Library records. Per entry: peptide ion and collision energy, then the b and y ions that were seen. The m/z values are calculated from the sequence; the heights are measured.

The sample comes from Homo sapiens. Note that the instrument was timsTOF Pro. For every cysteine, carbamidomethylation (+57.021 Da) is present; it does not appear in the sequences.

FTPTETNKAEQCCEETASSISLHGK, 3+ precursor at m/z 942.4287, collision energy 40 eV
249.123 ... 33 b2; 541.309 ... 80 y5; 654.393 ... 83 y6; 828.457 ... 37 y8
990.489 ... 90 b9; 1000.542 ... 28 y10; 1017.965 ... 100 y18++; 1129.585 ... 17 y11

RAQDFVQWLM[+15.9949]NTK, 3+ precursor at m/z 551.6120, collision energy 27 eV
248.160 ... 10 y2; 356.204 ... 31 b3; 362.203 ... 41 y3; 404.705 ... 33 y6++
471.231 ... 23 b4; 509.239 ... 49 y4; 618.299 ... 100 b5; 622.323 ... 36 y5
717.368 ... 45 b6; 808.402 ... 26 y6; 845.426 ... 19 b7; 936.461 ... 35 y7

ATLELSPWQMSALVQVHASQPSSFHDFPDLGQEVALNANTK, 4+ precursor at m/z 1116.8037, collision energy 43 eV
415.219 ... 88 b4; 528.303 ... 83 b5; 615.335 ... 74 b6; 830.473 ... 39 y8
898.467 ... 58 b8; 982.009 ... 100 b18++; 1157.566 ... 85 b10